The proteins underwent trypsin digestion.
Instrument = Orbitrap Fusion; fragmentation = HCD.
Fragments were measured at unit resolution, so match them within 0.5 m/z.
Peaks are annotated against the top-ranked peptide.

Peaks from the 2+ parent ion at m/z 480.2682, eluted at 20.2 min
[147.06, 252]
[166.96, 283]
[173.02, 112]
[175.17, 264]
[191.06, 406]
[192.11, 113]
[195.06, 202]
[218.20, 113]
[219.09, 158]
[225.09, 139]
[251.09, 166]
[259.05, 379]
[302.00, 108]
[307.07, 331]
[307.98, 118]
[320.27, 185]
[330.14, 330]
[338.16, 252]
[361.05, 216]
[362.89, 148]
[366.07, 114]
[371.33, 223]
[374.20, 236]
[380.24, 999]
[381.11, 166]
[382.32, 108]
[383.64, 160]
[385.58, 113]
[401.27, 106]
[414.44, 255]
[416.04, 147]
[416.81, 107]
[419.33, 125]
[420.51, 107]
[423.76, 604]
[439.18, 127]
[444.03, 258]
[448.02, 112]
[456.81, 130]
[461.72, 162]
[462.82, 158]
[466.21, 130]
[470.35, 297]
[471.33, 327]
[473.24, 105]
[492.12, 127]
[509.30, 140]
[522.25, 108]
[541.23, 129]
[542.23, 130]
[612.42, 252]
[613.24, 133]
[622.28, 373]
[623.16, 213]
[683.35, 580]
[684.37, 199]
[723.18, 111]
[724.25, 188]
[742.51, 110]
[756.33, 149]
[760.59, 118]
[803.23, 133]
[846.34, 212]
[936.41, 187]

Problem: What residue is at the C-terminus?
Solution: That is lysine (K).

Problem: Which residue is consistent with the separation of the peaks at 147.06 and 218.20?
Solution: Here the gap is 71.14, a match for alanine (A) with its residue mass of 71.04.

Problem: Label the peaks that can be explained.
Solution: 147.06 (y1) | 173.02 (a2) | 218.20 (y2) | 338.16 (b3) | 380.24 (y6(2+)) | 423.76 (y7(2+)) | 471.33 (p-H2O(2+)) | 509.30 (y4) | 622.28 (y5) | 724.25 (b6-H2O) | 846.34 (y7)

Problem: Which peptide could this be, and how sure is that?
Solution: LSHIQYAK
Conf.: very strong, 99%

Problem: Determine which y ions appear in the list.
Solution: y1, y2, y4, y5, y6 and y7.

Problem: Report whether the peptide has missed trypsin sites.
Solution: Zero.

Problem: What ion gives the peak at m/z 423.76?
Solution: Identity of m/z 423.76: y7(2+) - the last 7 residues (SHIQYAK), charge 2+.